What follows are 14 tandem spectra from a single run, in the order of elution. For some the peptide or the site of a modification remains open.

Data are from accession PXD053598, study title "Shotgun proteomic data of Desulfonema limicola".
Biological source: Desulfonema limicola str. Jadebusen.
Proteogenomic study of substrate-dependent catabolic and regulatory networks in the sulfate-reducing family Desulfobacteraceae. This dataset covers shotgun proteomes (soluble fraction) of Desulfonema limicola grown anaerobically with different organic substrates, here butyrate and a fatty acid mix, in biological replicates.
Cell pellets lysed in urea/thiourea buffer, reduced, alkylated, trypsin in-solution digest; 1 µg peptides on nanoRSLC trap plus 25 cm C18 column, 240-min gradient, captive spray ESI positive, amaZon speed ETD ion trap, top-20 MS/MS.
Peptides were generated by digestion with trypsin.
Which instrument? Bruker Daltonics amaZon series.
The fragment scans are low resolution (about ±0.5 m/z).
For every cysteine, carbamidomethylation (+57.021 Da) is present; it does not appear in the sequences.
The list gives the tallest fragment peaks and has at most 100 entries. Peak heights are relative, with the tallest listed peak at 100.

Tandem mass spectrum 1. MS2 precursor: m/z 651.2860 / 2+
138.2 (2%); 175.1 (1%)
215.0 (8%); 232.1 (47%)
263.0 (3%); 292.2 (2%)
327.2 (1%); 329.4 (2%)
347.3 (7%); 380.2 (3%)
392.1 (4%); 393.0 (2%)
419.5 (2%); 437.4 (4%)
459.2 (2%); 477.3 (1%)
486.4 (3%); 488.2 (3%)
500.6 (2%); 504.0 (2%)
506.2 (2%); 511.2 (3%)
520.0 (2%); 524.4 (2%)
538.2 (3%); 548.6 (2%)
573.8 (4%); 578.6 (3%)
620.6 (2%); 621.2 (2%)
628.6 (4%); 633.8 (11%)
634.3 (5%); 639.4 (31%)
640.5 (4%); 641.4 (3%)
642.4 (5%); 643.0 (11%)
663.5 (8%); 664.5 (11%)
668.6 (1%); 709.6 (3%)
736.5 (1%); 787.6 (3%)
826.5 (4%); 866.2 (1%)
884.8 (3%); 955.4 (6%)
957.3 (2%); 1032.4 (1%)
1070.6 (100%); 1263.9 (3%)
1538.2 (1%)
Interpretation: YVREDYEDGR (prob. 0.99)
Precursor error: -8.4 ppm
Neutral mass: 1300.557 Da
Ions assigned: y2 232.1, b2 263.0, y3-H2O 329.4, y3 347.3, y5 639.4, y5 M+1 640.5, prec-H2O++ 642.4, b5 663.5, b6 826.5, b7 955.4, b8 1070.6

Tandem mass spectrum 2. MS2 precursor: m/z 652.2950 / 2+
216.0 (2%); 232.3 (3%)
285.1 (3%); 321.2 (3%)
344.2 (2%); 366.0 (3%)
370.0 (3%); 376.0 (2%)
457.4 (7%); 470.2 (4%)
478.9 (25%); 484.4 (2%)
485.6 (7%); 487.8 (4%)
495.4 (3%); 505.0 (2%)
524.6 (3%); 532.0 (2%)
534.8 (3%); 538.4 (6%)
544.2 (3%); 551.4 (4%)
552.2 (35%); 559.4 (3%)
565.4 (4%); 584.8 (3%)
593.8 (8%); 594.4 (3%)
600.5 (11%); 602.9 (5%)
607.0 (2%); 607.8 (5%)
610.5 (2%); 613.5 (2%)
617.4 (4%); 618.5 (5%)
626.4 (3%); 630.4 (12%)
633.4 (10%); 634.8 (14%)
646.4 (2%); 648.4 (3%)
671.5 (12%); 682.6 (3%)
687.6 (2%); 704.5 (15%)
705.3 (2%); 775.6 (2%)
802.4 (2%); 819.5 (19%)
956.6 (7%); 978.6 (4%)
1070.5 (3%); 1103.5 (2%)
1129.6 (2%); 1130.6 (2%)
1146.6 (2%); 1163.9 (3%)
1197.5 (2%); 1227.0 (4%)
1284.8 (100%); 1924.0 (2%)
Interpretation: VTFHDSCNPAR (prob. 0.98)
Precursor error: -1.6 ppm
Neutral mass: 1302.575 Da
Ions assigned: y8++ 478.9, b4 485.6, y9++ 552.2, b10++ 565.4, y10-H2O++ 593.8, b5 600.5, y10++ 602.9, y5 617.4, y6 704.5, y7-NH3 802.4, y7 819.5, y8 956.6, y9 1103.5, b10 1129.6

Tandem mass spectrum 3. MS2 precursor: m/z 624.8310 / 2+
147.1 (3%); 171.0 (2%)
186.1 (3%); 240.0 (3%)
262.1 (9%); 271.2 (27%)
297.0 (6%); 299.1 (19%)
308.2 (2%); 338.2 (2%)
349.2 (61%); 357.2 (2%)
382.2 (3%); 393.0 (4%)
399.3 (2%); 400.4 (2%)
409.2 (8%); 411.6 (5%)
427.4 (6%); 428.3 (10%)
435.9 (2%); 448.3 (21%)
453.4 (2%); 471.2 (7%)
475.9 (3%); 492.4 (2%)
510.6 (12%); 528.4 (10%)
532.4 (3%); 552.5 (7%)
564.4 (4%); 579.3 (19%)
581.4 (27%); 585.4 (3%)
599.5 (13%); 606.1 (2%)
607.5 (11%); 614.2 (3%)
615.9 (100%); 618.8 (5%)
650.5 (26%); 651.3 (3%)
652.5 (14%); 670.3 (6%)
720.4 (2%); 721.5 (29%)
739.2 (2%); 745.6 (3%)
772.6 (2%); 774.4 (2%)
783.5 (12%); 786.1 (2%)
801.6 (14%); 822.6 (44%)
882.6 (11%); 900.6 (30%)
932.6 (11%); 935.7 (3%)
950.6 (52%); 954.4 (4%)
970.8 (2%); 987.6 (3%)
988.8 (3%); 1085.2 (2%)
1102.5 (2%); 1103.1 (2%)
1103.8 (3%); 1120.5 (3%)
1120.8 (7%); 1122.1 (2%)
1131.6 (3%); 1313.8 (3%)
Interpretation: GAGIQTAAMVSDK (prob. 0.99)
Precursor error: +23.6 ppm
Neutral mass: 1247.647 Da
Ions assigned: y1 147.1, b3 186.1, y2 262.1, a4 271.2, b4 299.1, y3 349.2, a5 399.3, b5 427.4, y4 448.3, y9++ 475.9, b6-H2O 510.6, b6 528.4, y10++ 532.4, y5 579.3, b7-H2O 581.4, b7 599.5, prec-H2O++ 615.9, y6 650.5, y6 M+1 651.3, b8-H2O 652.5, b8 670.3, y7 721.5, b9-H2O 783.5, b9 801.6, y8 822.6, b10-H2O 882.6, b10 900.6, y9-H2O 932.6, y9 950.6, b11 987.6, y11 1120.8

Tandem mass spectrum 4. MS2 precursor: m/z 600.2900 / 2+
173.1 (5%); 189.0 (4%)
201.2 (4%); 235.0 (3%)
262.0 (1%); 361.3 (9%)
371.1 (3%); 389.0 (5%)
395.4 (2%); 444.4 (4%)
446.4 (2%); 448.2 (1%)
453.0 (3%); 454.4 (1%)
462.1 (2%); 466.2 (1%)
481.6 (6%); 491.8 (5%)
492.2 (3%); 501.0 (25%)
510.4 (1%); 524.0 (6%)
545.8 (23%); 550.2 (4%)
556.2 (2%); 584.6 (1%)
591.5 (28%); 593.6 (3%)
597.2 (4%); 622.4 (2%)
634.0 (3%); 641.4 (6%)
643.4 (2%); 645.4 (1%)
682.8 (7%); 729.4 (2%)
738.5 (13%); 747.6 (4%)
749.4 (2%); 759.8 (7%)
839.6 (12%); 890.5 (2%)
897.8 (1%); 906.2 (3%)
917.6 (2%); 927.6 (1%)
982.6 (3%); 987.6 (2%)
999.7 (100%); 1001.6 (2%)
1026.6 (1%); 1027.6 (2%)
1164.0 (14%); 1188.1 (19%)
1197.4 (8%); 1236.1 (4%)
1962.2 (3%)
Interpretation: TVCTGVEMFR (prob. 0.75)
Neutral mass: 1198.565 Da
Ions assigned: b2 201.2, b3 361.3, b4-H2O 444.4, prec-H2O++ 591.5, b7-H2O 729.4, y6 738.5, b7 747.6, y7 839.6, y8-NH3 982.6, y8 999.7

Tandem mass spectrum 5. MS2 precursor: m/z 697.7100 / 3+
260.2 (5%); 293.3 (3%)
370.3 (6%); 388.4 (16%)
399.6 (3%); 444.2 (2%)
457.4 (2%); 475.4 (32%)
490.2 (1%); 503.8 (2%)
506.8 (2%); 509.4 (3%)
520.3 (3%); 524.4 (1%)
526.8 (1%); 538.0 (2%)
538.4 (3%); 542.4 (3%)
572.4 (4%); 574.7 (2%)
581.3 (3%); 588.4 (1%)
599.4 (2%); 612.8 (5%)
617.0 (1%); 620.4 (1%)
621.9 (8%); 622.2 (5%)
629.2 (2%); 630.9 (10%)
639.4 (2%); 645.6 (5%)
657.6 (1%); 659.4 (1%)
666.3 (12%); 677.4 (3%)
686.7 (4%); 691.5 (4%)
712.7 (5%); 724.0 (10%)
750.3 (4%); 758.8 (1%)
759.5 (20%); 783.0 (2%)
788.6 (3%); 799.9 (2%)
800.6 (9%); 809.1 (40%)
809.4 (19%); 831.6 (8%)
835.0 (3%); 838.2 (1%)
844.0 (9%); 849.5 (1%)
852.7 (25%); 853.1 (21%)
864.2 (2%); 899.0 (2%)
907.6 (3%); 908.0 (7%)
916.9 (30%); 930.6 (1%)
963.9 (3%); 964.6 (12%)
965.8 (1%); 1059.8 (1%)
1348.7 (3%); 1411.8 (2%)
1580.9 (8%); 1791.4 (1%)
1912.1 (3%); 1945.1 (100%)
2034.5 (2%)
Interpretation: CLIGSIRFHNPSYASRGR (prob. 0.90)
Precursor error: +23.4 ppm
Neutral mass: 2090.108 Da
Ions assigned: y3 388.4, y4 475.4, y6-H2O 691.5, b14-H2O++ 799.9, b7 800.6, b14++ 809.1, b15++ 852.7

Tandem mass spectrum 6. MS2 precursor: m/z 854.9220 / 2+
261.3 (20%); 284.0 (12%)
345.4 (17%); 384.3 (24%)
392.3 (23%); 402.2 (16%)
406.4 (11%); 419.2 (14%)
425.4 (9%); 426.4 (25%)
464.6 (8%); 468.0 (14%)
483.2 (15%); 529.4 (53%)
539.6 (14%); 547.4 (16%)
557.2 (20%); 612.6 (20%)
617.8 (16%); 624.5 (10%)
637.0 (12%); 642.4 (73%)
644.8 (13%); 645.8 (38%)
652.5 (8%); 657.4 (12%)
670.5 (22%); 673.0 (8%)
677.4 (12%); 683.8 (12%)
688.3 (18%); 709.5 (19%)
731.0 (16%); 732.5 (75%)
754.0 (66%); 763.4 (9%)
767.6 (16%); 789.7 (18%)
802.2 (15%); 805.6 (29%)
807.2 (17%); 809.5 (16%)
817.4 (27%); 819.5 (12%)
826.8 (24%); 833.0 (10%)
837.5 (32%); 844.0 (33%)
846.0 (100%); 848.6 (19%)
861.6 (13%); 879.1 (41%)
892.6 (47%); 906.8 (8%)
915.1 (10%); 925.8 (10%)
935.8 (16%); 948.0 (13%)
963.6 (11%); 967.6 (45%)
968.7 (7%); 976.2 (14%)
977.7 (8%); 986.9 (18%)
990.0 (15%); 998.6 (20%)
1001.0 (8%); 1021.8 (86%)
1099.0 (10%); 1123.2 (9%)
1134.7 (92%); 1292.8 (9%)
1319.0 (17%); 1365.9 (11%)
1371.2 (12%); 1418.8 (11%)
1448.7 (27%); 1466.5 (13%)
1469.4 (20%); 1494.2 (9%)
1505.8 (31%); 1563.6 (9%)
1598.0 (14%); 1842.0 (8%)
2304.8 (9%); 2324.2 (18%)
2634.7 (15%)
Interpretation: AMSEGVIESYIHMGGK (prob. 0.99)
Precursor error: +19.5 ppm
Neutral mass: 1707.829 Da
Ions assigned: y3 261.3, y4 392.3, b4-NH3 402.2, b4 419.2, y5 529.4, a6 547.4, y11++ 617.8, y6-H2O 624.5, y12-H2O++ 637.0, y6 642.4, y12++ 645.8, b7-H2O 670.5, y14++ 754.0, y7 805.6, b8 817.4, y15++ 819.5, prec-H2O++ 846.0, y8 892.6, y9 1021.8, y10 1134.7, b13 1448.7, b14 1505.8

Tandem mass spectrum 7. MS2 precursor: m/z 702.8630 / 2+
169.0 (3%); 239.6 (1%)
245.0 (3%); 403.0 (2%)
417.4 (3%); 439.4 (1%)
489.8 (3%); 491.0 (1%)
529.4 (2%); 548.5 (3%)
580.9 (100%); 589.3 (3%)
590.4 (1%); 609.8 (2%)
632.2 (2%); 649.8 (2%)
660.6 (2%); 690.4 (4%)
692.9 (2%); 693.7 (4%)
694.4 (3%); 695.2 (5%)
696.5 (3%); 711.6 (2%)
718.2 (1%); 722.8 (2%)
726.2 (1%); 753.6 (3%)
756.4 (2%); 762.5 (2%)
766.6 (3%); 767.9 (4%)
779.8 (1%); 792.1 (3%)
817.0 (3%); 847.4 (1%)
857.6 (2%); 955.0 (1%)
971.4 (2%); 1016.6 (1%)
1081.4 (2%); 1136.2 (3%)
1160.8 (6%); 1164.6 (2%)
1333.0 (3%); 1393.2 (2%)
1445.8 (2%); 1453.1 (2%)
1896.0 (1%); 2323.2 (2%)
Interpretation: LMPDADITMIER (prob. 0.85)
Precursor error: +23.2 ppm
Neutral mass: 1403.711 Da
Ions assigned: y3 417.4, y4 548.5, y10++ 580.9, b7 756.4, y6 762.5, b8 857.6, y10 1160.8

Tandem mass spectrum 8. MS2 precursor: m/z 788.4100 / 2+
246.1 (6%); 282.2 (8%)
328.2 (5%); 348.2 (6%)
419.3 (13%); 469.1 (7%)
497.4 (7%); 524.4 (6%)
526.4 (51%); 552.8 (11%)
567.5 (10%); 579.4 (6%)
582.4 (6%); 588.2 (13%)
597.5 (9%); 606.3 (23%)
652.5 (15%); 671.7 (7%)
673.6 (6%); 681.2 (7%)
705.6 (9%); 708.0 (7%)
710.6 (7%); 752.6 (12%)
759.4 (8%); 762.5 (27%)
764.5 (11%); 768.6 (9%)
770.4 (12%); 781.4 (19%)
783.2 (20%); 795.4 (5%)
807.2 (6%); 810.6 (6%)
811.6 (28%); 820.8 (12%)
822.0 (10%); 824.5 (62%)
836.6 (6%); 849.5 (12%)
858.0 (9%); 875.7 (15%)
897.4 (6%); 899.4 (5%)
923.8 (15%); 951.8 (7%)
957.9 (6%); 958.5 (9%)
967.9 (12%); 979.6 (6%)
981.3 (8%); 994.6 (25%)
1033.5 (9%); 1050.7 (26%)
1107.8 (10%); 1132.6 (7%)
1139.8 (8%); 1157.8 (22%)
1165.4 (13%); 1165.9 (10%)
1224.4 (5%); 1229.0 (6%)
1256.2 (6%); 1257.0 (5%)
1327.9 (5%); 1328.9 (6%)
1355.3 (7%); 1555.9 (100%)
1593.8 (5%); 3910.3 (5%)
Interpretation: YALAYAVNLADTYK (prob. 0.99)
Precursor error: +4.7 ppm
Neutral mass: 1574.805 Da
Ions assigned: b3 348.2, b4 419.3, y4 526.4, b5 582.4, y5 597.5, y12++ 671.7, y6 710.6, b7 752.6, y7 824.5, b8-NH3 849.5, y8 923.8, b9 979.6, y9 994.6, b10-NH3 1033.5, b10 1050.7, y10-H2O 1139.8, y10 1157.8, b11 1165.9

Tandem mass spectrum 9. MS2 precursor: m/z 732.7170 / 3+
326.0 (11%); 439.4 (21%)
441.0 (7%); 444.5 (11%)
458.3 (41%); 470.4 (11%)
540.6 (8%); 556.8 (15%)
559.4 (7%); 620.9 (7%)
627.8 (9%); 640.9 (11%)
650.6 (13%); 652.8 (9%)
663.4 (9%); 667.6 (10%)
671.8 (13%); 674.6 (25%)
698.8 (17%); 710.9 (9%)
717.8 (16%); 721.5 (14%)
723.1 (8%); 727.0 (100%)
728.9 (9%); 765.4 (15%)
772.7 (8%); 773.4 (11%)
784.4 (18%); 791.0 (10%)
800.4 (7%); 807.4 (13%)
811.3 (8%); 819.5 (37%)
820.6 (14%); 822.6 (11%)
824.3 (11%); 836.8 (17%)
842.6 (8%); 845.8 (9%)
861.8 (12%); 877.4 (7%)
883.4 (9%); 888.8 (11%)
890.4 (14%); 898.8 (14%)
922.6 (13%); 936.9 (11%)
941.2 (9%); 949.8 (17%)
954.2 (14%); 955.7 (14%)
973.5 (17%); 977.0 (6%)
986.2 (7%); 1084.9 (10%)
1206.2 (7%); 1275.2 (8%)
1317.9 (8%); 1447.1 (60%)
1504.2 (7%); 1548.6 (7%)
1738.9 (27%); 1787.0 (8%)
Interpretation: IIVIPFGESQPVATNATPEGR (prob. 0.90)
Precursor error: -13.4 ppm
Neutral mass: 2195.129 Da
Ions assigned: b4 439.4, y4 458.3, y11++ 556.8, y5 559.4, y12++ 620.9, b12++ 640.9, b13-H2O++ 667.6, y14++ 728.9, b15++ 784.4, b16++ 819.5, b10 1084.9, b17 1738.9

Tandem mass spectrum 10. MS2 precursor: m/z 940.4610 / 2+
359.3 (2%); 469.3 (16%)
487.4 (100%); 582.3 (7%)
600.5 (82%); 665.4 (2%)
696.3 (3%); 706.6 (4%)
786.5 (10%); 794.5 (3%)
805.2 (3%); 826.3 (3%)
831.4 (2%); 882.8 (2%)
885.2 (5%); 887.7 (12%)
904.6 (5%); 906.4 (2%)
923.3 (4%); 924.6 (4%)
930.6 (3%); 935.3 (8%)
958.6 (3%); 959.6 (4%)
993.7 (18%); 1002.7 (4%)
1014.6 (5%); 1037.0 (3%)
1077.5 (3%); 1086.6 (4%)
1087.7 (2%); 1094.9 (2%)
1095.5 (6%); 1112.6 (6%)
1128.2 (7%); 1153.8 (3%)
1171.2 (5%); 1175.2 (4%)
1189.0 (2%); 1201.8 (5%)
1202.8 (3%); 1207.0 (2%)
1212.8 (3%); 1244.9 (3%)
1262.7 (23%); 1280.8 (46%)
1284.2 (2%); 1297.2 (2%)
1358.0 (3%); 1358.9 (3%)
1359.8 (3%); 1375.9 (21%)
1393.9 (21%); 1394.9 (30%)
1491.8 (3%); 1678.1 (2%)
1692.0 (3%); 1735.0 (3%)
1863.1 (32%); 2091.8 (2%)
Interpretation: MVSTFLDQATWLPGEGK (prob. 0.90)
Precursor error: -5.9 ppm
Neutral mass: 1878.907 Da
Ions assigned: y5-H2O 469.3, y5 487.4, y6 600.5, y7 786.5, b7 794.5, y8 887.7, b8-H2O 904.6, y9 958.6, b9 993.7, y10 1086.6, y10 M+1 1087.7, y11 1201.8, y11 M+1 1202.8, b11-H2O 1262.7, b11 1280.8, b12-H2O 1375.9, b12 1393.9

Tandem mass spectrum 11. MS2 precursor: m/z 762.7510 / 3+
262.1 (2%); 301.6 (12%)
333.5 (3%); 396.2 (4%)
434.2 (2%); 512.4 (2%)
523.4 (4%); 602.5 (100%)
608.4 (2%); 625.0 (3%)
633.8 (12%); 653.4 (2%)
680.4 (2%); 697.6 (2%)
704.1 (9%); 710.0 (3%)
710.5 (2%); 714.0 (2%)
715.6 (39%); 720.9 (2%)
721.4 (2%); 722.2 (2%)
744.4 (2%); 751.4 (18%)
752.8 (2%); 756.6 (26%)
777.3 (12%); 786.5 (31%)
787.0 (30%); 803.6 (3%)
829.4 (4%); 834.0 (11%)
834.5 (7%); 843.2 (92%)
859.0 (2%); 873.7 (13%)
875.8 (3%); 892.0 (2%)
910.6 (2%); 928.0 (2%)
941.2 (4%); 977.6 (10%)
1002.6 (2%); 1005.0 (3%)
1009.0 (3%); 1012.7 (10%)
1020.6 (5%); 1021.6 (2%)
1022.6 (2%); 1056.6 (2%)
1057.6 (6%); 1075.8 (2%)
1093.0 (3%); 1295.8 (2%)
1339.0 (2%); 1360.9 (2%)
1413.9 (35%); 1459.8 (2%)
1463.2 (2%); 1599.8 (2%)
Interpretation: LYRPFSPEYLFSAIPATASR (prob. 0.90)
Precursor error: +20.4 ppm
Neutral mass: 2285.231 Da
Ions assigned: y2 262.1, y6++ 301.6, y3 333.5, b4-H2O 512.4, y6 602.5, b10-H2O++ 625.0, b10++ 633.8, y7 715.6, y8 786.5, b14-H2O++ 834.0, b14++ 843.2, y9 873.7, b17++ 977.6, y10-H2O 1002.6, y10 1020.6, y10 M+1 1021.6, b11 1413.9

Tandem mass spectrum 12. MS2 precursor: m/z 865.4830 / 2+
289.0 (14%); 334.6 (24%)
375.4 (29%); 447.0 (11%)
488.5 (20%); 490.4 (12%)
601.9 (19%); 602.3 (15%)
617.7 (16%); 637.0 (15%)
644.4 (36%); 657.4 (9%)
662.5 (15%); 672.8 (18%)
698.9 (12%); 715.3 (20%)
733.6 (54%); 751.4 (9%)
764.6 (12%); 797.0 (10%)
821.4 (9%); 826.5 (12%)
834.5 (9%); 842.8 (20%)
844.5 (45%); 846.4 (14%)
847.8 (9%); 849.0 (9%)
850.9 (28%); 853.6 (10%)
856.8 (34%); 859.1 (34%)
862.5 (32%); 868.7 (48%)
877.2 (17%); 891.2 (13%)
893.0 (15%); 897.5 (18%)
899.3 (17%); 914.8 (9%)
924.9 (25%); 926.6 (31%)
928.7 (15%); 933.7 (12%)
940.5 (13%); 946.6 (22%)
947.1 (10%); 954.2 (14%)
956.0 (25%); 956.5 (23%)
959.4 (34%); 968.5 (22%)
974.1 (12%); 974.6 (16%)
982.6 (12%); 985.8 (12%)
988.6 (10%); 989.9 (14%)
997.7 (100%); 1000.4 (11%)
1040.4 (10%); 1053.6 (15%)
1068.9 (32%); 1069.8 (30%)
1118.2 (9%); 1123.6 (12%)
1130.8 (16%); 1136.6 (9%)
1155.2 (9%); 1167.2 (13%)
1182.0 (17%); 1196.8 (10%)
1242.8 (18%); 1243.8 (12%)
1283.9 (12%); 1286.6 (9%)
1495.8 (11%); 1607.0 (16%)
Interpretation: MAMLSQAEPVALILSR (prob. 0.99)
Precursor error: +14.3 ppm
Neutral mass: 1728.951 Da
Ions assigned: y3 375.4, y4 488.5, b6-H2O 644.4, b6 662.5, y6 672.8, b7-H2O 715.3, b7 733.6, y14++ 764.6, b8-H2O 844.5, prec-H2O++ 856.8, b8 862.5, y8 868.7, b9 959.4, y9 997.7, y10 1068.9, y11 1196.8, b12 1242.8, b12 M+1 1243.8, y12 1283.9

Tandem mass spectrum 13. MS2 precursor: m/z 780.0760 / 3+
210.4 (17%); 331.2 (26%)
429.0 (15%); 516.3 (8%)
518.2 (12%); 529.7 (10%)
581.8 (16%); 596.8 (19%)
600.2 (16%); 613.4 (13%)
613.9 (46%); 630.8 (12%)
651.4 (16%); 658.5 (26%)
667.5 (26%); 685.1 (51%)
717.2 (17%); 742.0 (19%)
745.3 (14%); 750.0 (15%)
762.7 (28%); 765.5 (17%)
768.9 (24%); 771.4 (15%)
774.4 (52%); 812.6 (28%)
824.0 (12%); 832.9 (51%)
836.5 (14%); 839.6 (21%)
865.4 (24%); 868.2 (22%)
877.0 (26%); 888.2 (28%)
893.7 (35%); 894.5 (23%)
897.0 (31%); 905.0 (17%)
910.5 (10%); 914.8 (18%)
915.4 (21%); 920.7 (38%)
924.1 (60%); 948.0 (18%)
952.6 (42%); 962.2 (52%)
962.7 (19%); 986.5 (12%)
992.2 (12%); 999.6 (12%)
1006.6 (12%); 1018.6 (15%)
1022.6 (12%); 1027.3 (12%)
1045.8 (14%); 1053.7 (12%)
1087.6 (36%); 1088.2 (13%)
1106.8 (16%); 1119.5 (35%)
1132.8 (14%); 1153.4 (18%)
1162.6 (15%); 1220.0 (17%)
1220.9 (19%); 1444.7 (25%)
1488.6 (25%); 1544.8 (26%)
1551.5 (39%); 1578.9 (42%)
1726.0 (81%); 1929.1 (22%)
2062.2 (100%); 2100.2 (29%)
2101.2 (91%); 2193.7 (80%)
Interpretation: TIAETSEFNLILITDNADVMK (prob. 0.90)
Precursor error: +12.3 ppm
Neutral mass: 2337.206 Da
Ions assigned: b5 516.3, y8 893.7, b17++ 924.1, y17++ 962.2, y9 1006.6, y18++ 1027.3, y19-H2O++ 1053.7, b20-H2O++ 1087.6, y10 1119.5

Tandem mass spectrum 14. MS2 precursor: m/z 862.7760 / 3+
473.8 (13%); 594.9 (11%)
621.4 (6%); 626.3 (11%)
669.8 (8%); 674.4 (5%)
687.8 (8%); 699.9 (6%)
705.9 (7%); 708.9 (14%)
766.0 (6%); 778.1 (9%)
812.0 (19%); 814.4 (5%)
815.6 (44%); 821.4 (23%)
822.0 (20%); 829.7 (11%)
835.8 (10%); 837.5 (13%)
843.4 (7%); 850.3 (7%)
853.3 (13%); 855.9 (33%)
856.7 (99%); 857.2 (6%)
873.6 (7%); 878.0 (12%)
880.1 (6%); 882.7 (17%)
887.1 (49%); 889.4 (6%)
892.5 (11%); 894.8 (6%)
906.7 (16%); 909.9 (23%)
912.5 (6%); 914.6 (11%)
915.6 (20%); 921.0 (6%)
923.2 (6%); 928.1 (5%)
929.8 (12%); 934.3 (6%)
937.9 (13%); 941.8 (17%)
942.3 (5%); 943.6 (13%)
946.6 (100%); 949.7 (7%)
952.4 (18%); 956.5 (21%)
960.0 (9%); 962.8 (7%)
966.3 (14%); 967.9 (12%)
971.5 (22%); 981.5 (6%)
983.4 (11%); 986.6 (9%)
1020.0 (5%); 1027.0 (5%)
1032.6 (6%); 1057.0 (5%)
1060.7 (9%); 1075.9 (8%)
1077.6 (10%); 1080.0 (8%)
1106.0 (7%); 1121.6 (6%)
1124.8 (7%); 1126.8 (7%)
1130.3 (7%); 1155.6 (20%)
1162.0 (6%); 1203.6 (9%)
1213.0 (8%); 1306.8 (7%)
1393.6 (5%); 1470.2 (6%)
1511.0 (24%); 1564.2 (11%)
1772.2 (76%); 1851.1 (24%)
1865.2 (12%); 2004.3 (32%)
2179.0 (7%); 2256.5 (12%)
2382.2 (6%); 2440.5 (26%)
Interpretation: SKLESLVADLLDNLEMPCQVALK (prob. 0.99)
Precursor error: -14.8 ppm
Neutral mass: 2585.306 Da
Ions assigned: y8++ 473.8, y10++ 594.9, b13++ 699.9, y13++ 766.0, b15-H2O++ 812.0, y7 815.6, b15++ 821.4, prec-H2O+++ 856.7, y15++ 880.1, y16-H2O++ 906.7, y16++ 915.6, b9 943.6, y8 946.6, y9 1075.9, b16 1772.2, b17-H2O 1851.1, b20 2256.5, b22 2440.5